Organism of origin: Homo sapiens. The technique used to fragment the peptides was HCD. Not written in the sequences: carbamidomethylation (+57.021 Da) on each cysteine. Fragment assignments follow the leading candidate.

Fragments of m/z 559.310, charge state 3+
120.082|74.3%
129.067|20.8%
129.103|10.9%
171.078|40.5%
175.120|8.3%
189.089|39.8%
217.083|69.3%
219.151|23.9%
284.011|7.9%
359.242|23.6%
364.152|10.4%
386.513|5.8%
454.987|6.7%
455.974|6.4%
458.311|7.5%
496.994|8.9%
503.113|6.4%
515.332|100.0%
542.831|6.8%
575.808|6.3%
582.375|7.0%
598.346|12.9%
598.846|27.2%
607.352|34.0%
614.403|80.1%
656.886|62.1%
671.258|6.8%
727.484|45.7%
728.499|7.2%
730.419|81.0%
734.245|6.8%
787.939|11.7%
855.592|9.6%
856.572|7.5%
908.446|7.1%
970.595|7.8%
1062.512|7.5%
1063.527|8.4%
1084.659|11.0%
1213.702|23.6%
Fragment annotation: {"y1": 175.120, "y3": 359.242, "y4": 458.311, "y5": 515.332, "y6": 614.403, "y7": 727.484, "y8": 855.592, "y10": 1084.659, "y10++": 542.831, "y11": 1213.702, "y11++": 607.352, "y12++": 656.886, "y13++": 730.419, "y14++": 787.939, "b2": 217.083, "b3": 364.152, "b9": 1062.512, "y11-H2O++": 598.346, "y11-NH3++": 598.846, "a2": 189.089, "immonium F": 120.082}
Sequences that fit:
1. TDFVENDKLVGVALR [almost certain]
Modified residues: none | Matched intensity: 79% | Bond coverage: 12 of 14 | Source protein: DNA cross-link repair 1A protein (DCLRE1A, Q6PJP8) | Taxon: Homo sapiens | Precursor neutral mass: 1674.908 Da | Order taken from the database: N6-D7, A13-L14